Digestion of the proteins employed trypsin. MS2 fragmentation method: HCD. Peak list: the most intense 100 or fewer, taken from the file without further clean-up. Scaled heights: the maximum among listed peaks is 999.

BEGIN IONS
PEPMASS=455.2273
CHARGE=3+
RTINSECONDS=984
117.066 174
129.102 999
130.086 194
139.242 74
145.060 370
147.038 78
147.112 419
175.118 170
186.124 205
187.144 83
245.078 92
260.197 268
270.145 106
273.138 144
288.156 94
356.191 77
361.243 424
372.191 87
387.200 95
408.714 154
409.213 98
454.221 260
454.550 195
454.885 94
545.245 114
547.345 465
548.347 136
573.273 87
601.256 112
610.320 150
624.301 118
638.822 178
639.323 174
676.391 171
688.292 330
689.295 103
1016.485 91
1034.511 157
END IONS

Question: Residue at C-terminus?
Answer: That is lysine (K).

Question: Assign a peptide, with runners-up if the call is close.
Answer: SGGKGGEDESVTLK [99%]

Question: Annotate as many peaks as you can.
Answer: 117.066 = a2, 129.102 = y1-18, 130.086 = y1-17, 145.060 = b2, 147.112 = y1, 186.124 = GK internal, 245.078 = ED internal, 260.197 = y2, 270.145 = SVT-18 internal, 288.156 = SVT internal, 361.243 = y3, 372.191 = KGGE internal, 387.200 = b5, 547.345 = y5, 548.347 = y5 13C, 573.273 = b7, 610.320 = y12^2+, 638.822 = y13^2+, 639.323 = y13^2+ 13C, 676.391 = y6, 688.292 = b8, 689.295 = b8 13C, 1016.485 = y10-18, 1034.511 = y10

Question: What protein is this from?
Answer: Rho GTPase-activating protein 26 (Arhgap26, Q6ZQ82, Mus musculus), residues 307 to 320.